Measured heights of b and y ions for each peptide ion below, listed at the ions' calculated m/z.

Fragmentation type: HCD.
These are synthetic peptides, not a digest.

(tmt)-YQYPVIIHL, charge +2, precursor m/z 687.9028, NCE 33
1) 269.161=100 [y2+]
2) 382.245=16 [y3+]
3) 393.234=6 [b1+]
4) 495.329=4 [y4+]
5) 521.292=14 [b2+]
6) 622.355=12 [b8++]
7) 684.355=43 [b3+]
8) 691.450=2 [y6+]
9) 781.408=3 [b4+]
10) 880.477=53 [b5+]
11) 993.561=66 [b6+]
12) 1106.645=54 [b7+]

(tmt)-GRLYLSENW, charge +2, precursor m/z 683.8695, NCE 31
1) 205.097=28 [y1+]
2) 319.140=28 [y2+]
3) 360.224=8 [b4++]
4) 416.766=17 [b5++]
5) 443.293=9 [b2+]
6) 460.282=12 [b6++]
7) 524.803=78 [b7++]
8) 581.825=100 [b8++]
9) 719.440=12 [b4+]
10) 832.524=14 [b5+]
11) 919.556=14 [b6+]
12) 1048.599=38 [b7+]
13) 1162.642=37 [b8+]

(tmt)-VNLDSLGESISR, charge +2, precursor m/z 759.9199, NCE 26
1) 175.119=23 [y1+]
2) 262.151=5 [y2+]
3) 329.239=47 [b1+]
4) 375.235=3 [y3+]
5) 443.282=17 [b2+]
6) 462.267=43 [y4+]
7) 556.366=12 [b3+]
8) 591.310=2 [y5+]
9) 648.331=9 [y6+]
10) 671.393=100 [b4+]
11) 758.425=7 [b5+]
12) 848.447=89 [y8+]
13) 871.509=14 [b6+]
14) 928.530=6 [b7+]
15) 963.474=13 [y9+]
16) 1057.573=27 [b8+]
17) 1076.558=8 [y10+]
18) 1144.605=8 [b9+]
19) 1190.601=32 [y11+]
20) 1257.689=6 [b10+]
21) 1344.721=8 [b11+]

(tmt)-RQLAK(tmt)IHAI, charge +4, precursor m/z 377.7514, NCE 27
1) 132.102=8 [y1+]
2) 193.639=1 [b1++]
3) 203.139=9 [y2+]
4) 340.198=1 [y3+]
5) 349.729=3 [b4++]
6) 352.574=8 [b5+++]
7) 390.269=64 [b6+++]
8) 435.956=100 [b7+++]
9) 441.292=1 [y6++]
10) 459.635=23 [b8+++]
11) 528.358=4 [b5++]
12) 584.900=8 [b6++]

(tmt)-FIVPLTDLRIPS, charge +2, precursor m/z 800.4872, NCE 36
1) 203.103=11 [y2+]
2) 316.187=2 [y3+]
3) 377.239=41 [b1+]
4) 472.288=3 [y4+]
5) 490.323=61 [b2+]
6) 585.372=100 [y5+]
7) 589.391=75 [b3+]
8) 642.898=31 [b9++]
9) 686.444=1 [b4+]
10) 699.440=5 [b10++]
11) 700.399=2 [y6+]
12) 747.966=2 [b11++]
13) 799.528=7 [b5+]
14) 900.576=3 [b6+]
15) 914.531=2 [y8+]
16) 1011.583=48 [y9+]
17) 1015.603=30 [b7+]
18) 1110.652=16 [y10+]
19) 1128.687=3 [b8+]
20) 1223.736=16 [y11+]